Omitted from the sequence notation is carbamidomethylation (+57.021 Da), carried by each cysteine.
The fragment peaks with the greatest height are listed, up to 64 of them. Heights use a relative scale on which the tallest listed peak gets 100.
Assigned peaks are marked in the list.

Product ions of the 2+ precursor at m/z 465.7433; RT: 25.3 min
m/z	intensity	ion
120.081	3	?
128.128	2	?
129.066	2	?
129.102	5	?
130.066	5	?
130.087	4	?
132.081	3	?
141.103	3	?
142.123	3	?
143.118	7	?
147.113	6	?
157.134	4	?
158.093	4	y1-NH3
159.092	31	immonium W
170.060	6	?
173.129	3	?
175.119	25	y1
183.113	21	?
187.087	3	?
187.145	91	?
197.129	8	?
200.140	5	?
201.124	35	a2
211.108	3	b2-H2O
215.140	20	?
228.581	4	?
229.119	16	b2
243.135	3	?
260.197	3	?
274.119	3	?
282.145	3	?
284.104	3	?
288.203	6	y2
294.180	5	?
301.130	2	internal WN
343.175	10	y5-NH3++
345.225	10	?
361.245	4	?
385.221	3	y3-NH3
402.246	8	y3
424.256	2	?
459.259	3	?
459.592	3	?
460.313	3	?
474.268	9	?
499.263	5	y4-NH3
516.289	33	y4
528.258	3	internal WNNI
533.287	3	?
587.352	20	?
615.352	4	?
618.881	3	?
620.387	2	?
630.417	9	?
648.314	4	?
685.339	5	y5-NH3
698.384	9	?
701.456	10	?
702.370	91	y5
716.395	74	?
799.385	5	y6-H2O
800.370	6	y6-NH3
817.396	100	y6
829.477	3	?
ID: IDWNNIR
How sure: 0.99
Calculated mass: 929.4719 Da | Error: +0.1 ppm | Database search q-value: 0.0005 | Source protein: Citron Rho-interacting kinase (CIT, O14578) | Residues: 363-369 | Residues whose order the peaks leave open: none

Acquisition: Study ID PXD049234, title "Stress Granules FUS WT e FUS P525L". Organism: Homo sapiens. The sample: material: stress granule immunoprecipitate; genotype: FUS P525L; treatment: anti-GFP pull-down (GFP-G3BP1); stress: sodium arsenite 0.5 mM. Digestion: trypsin. Tandem mass spectra were obtained on Orbitrap Exploris 480 by means of HCD fragmentation.